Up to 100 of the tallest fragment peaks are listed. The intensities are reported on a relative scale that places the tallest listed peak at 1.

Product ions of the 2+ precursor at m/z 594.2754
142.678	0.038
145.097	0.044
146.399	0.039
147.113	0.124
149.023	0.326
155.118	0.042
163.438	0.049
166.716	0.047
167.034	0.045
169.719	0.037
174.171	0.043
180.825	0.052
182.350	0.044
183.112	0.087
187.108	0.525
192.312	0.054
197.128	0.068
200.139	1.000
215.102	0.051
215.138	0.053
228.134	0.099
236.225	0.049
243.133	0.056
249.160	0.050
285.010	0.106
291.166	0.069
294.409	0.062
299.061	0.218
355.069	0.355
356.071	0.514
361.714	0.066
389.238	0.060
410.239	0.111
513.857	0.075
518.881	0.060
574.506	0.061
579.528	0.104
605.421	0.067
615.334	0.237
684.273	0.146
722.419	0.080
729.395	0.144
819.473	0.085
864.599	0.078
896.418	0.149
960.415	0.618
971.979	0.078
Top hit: NIYLM(+15.99)DMSGK
Match probability: 55%
Runners-up: NIYLMDM(+15.99)SGK 35%
The doubt is over which residue is modified.
Protein match: Replication protein A 70 kDa DNA-binding subunit (Rpa1, Q8VEE4) | Residues: 354-363 | Organism: Mus musculus
Ion assignments (top candidate):
147.113  y_1
187.108  y_2-NH3
200.139  a_2
228.134  b_2
291.166  y_3
684.273  y_6
896.418  y_8-CH4SO
960.415  y_8

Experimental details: Organism: Mus musculus. The sample: material: RNA pull-down eluate from differentiated neuronal cell lysate; extract: desthiobiotinylated RNA affinity purification. Digestion protease: trypsin. Source instrument: Q Exactive HF. Fragment m/z values are singly charged equivalents where a charge could be assigned, and as recorded otherwise.